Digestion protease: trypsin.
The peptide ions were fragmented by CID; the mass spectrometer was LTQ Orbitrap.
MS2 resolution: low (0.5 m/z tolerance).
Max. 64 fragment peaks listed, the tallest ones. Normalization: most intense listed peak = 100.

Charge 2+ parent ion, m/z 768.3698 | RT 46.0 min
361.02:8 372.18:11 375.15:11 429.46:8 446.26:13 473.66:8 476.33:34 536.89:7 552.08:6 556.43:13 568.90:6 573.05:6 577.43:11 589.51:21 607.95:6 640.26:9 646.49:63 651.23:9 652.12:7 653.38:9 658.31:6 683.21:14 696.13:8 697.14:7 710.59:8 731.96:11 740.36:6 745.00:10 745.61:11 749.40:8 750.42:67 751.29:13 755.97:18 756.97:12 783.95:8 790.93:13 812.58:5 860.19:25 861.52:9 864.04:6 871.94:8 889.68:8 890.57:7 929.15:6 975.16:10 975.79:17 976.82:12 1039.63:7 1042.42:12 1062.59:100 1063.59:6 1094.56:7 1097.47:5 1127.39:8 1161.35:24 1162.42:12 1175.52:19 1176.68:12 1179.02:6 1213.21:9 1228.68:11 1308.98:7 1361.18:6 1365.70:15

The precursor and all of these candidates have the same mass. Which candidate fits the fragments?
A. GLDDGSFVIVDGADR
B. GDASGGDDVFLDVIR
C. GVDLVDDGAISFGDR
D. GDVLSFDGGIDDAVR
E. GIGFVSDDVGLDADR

GIGFVSDDVGLDADR, candidate E. In terms of matched b and y ions, the counts are 7 for A, 4 for B, 2 for C, 3 for D and 17 for E.

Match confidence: firm
Fragment matches:
| m/z | ion |
|---|---|
| 375.15 | b4 |
| 446.26 | a5 |
| 476.33 | y4 |
| 589.51 | y5 |
| 646.49 | y6 |
| 658.31 | b7-H2O |
| 745.61 | y7 |
| 1062.59 | y10 |
| 1063.59 | y10+i |
| 1175.52 | b12 |
| 1176.68 | b12+i |
| 1228.68 | b13-H2O |
| 1365.70 | y13 |